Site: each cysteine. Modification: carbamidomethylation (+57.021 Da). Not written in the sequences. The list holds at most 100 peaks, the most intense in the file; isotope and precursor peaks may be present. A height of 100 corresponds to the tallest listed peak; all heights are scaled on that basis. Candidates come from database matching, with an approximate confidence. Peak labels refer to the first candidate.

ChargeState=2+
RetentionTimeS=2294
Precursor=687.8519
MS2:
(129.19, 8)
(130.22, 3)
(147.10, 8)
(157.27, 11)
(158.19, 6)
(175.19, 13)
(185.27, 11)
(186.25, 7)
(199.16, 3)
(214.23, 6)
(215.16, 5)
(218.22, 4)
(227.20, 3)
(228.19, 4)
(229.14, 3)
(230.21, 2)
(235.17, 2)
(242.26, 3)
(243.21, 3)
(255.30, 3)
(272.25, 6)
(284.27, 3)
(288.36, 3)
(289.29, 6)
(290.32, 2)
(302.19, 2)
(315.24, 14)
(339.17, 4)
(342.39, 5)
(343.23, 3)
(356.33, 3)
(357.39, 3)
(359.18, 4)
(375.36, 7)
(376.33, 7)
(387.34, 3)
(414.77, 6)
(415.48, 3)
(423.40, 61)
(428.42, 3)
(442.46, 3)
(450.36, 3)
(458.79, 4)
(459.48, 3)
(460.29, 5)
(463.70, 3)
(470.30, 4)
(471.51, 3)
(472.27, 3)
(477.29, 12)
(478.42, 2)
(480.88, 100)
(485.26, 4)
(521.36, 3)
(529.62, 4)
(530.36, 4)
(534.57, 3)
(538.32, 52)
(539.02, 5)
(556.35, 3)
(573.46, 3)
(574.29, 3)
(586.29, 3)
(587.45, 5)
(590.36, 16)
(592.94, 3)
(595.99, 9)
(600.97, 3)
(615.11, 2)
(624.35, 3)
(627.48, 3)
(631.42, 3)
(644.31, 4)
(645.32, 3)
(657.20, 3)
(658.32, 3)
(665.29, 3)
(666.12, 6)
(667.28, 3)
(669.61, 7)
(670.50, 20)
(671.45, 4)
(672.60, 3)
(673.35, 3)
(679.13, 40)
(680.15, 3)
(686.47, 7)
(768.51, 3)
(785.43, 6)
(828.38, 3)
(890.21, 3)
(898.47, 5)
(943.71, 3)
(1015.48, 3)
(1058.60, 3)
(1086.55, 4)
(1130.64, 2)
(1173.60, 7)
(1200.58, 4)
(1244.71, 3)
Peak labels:
m/z 175.19: y1
m/z 289.29: y3
m/z 477.29: y5
m/z 590.36: y6
m/z 423.40: y8++
m/z 480.88: y9++
m/z 538.32: y10++
m/z 595.99: y11++
m/z 185.27: b2
m/z 530.36: b5
m/z 785.43: b7
m/z 898.47: b8
m/z 1086.55: b10
m/z 1200.58: b12
m/z 214.23: y2-H2O
m/z 460.29: y5-NH3
m/z 1173.60: y11-NH3
m/z 768.51: b7-NH3
m/z 387.34: a4
m/z 157.27: a2 or y1-H2O
m/z 679.13: p-H2O++
m/z 478.42: y5 13C
Best match: LADDDRVLTSGGR
Match confidence: 0.99
Elemental formula: C55H95N19O22 | Calculated mass: 1373.6899 Da | Precursor mass error: -0.5 ppm | Matched intensity: 55% | Backbone bonds with an ion: 8 of 12 | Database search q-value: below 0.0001 | Neutral mass: 1373.689 Da | Order not shown by the fragments: L1-A2, R6-V7, T9-S10

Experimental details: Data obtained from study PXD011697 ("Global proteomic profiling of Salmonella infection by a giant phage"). Organism(s): Salmonella phage SPN3US. Digestion: trypsin. Instrument of acquisition: Orbitrap Fusion Lumos. Fragment tolerance: 0.5 m/z.